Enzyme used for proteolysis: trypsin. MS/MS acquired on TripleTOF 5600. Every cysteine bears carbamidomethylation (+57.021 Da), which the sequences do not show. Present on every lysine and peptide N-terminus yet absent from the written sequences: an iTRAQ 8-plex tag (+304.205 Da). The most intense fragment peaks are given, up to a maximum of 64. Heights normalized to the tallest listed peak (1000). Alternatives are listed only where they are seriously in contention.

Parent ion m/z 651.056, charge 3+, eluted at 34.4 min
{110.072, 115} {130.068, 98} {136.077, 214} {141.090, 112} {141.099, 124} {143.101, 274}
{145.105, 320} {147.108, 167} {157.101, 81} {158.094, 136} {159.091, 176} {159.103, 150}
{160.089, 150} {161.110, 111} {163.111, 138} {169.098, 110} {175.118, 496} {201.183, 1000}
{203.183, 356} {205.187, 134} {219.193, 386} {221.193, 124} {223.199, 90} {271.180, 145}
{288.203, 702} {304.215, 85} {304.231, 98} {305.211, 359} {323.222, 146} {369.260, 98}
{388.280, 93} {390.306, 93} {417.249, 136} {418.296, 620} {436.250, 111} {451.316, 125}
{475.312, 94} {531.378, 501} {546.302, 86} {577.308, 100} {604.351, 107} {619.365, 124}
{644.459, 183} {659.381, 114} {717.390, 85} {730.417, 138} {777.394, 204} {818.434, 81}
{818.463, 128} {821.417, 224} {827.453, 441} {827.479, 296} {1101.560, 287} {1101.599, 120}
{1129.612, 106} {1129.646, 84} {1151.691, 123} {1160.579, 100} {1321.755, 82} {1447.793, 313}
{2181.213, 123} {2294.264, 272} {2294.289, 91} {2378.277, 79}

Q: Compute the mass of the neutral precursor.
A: 1950.146 Da, from (m/z − 1.00728) × 3.

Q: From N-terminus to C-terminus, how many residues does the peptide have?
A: 12 residues long.

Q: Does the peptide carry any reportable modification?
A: None.

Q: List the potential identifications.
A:
1. KIPWTAAASELR	secure, 99%

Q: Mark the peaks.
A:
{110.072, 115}[?] {130.068, 98}[?] {136.077, 214}[?] {141.090, 112}[?] {141.099, 124}[?] {143.101, 274}[?]
{145.105, 320}[?] {147.108, 167}[?] {157.101, 81}[?] {158.094, 136}[y1-NH3] {159.091, 176}[immonium W] {159.103, 150}[?]
{160.089, 150}[?] {161.110, 111}[?] {163.111, 138}[?] {169.098, 110}[?] {175.118, 496}[y1] {201.183, 1000}[?]
{203.183, 356}[?] {205.187, 134}[?] {219.193, 386}[?] {221.193, 124}[?] {223.199, 90}[?] {271.180, 145}[y2-NH3]
{288.203, 702}[y2] {304.215, 85}[?] {304.231, 98}[?] {305.211, 359}[tag ion] {323.222, 146}[?] {369.260, 98}[b1²⁺]
{388.280, 93}[?] {390.306, 93}[?] {417.249, 136}[y3] {418.296, 620}[?] {436.250, 111}[?] {451.316, 125}[?]
{475.312, 94}[?] {531.378, 501}[?] {546.302, 86}[?] {577.308, 100}[?] {604.351, 107}[?] {619.365, 124}[?]
{644.459, 183}[?] {659.381, 114}[?] {717.390, 85}[y7] {730.417, 138}[?] {777.394, 204}[?] {818.434, 81}[y8]
{818.463, 128}[?] {821.417, 224}[?] {827.453, 441}[?] {827.479, 296}[?] {1101.560, 287}[y10] {1101.599, 120}[?]
{1129.612, 106}[?] {1129.646, 84}[?] {1151.691, 123}[?] {1160.579, 100}[?] {1321.755, 82}[?] {1447.793, 313}[?]
{2181.213, 123}[?] {2294.264, 272}[?] {2294.289, 91}[?] {2378.277, 79}[?]

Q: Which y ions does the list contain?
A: y1, y2, y3, y7, y8 and y10.

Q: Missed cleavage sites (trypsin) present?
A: Yes, 1: after K1.

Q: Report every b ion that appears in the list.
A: b1.